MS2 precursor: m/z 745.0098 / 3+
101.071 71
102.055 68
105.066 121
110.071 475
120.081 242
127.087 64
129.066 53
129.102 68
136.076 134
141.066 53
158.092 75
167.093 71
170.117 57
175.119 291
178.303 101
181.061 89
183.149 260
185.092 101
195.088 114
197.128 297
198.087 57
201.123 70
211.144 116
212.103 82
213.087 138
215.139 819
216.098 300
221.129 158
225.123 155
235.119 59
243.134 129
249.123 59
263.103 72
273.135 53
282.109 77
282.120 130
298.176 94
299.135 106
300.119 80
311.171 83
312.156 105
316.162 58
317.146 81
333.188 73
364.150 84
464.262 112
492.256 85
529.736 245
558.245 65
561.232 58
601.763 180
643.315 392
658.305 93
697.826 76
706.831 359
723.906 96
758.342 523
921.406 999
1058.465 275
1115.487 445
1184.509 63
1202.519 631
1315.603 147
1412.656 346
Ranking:
* ELSQTFDPLSGHYDD[Dehydrated]GGVSAR [85%]
* something unlisted [15%]
Modifications: dehydration on D15; Bonds covered: 11 of 20; Measured neutral mass: 2232.008 Da; Stretches of unproven order: E1-L2, S3-D7, D15-V18, S19-A20
Assignments:
101.071  Imm-Q
102.055  a1
110.071  Imm-H
120.081  Imm-F
136.076  Imm-Y
158.092  y1-17
167.093  int. GH-28
175.119  y1
183.149  int. PL-28
185.092  int. DP-28
195.088  int. GH
198.087  int. SQ-18
201.123  int. LS
211.144  int. PL
213.087  int. DP
215.139  a2
216.098  int. SQ
221.129  int. TF-28
225.123  b2-18
243.134  b2
249.123  int. TF
263.103  int. FD
282.120  int. SGH
298.176  int. PLS
299.135  int. SQT-18
312.156  b3-18
316.162  y3-17
317.146  int. SQT
333.188  y3
364.150  int. TFD
492.256  int. PLSGH
529.736  y10^2
558.245  y11^2
601.763  y12^2
643.315  y7
658.305  y13^2
697.826  y14-18^2
706.831  y14^2
758.342  y8
921.406  y9
1058.465  y10
1115.487  y11
1184.509  y12-18
1202.519  y12
1315.603  y13
1412.656  y14

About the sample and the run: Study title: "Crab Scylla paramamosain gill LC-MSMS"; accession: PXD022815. Taxonomy: Scylla paramamosain. Enzyme used for proteolysis: trypsin. Recorded with HCD fragmentation (instrument: Orbitrap Fusion Lumos).